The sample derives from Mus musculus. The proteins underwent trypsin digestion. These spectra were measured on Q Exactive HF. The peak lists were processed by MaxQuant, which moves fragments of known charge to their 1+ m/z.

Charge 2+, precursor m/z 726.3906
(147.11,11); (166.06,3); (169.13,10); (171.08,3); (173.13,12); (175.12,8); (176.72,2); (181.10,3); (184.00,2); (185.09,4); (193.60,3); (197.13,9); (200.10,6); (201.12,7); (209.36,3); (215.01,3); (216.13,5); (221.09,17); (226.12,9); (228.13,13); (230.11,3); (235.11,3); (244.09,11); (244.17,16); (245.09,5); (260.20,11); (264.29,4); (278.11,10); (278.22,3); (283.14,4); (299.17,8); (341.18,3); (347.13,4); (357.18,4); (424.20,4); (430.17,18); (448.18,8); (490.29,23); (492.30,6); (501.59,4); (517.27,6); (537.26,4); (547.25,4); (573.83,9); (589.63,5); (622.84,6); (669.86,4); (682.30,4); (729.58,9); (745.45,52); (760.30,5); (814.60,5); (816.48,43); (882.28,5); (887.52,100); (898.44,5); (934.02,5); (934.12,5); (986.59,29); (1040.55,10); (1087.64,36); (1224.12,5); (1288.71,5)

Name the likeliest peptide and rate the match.
YGGSTVAAGVVTEIK
Confidence: firm

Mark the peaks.
y9 = 887.52, y7 = 745.45, y8 = 816.48, y11 = 1087.64, y10 = 986.59, y4 = 490.29, b2 = 221.09, int AGV = 228.13, int TV-CO = 173.13, y1 = 147.11, y2 = 260.20, b3 = 278.11, b5-H2O = 448.18, int VAAG = 299.17, int TV = 201.12, int AAG = 200.10, y14 = 1288.71, b6-H2O = 547.25, b4-H2O = 347.13

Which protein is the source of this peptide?
HBS1-like protein (Hbs1l, Q69ZS7), residues 667 to 681.

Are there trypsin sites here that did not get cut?
No missed sites.

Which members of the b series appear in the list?
b2 and b3.

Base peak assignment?
The peak at m/z 887.52 comes from y9, that is, the last 9 residues (AAGVVTEIK), charge 1+.